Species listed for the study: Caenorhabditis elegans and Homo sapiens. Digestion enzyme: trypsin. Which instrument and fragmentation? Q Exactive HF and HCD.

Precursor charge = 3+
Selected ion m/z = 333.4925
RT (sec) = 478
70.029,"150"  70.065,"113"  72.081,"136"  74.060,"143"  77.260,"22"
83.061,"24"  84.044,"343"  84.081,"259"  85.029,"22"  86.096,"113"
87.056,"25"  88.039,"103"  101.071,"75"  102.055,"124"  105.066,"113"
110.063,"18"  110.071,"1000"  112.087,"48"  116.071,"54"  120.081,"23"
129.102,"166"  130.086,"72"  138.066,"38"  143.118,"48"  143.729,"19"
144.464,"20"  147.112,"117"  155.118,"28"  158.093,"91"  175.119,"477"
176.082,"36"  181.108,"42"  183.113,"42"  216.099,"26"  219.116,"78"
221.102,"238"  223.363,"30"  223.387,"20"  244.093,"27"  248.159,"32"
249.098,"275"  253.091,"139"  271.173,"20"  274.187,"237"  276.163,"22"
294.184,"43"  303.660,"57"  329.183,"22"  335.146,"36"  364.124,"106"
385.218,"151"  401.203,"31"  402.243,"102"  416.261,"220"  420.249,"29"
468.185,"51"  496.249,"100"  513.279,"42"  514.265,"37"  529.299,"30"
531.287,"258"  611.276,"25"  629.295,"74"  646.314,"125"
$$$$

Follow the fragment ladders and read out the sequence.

With m/z 333.4925 and charge 3+, the precursor has a neutral mass of 997.456 Da.

In the y series, reading runs from the C-terminus and begins at water plus a proton (19.018):
y1 175.119: +156.101 = R
y2 274.187: +99.068 = V
y3 402.243: +128.056 = Q
y4 531.287: +129.044 = E
y5 646.314: +115.027 = D
Spacing between the final y ion and MH+: 352.15 = residues not identified by this step

b series, N-terminal residue first, counted from a proton (1.007):
b2 216.099: +215.092 = a gap (could be N + T, or Q + S, in either order)
b4 468.185: +252.086 = a gap (could be D + H, in either order)

From b 216.099, y 646.314 and the neutral mass: 137.06 = H

The steps fix <gap 215.092>HDEQVR, where a mass stands for residues that they leave open.

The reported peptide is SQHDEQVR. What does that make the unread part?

215.092 = SQ (calculated 215.091)
Total: 997.458 Da calculated, 997.456 Da from the precursor.

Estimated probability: 0.99
Assigned peaks:
72.081,immonium V
84.044,immonium E-H2O
88.039,immonium D
101.071,immonium Q
102.055,immonium E
110.071,immonium H
112.087,immonium R-NH3
158.093,y1-NH3
175.119,y1
216.099,b2
253.091,internal HD
274.187,y2
335.146,b3-H2O
385.218,y3-NH3
402.243,y3
468.185,b4
513.279,y4-H2O
514.265,y4-NH3
531.287,y4
646.314,y5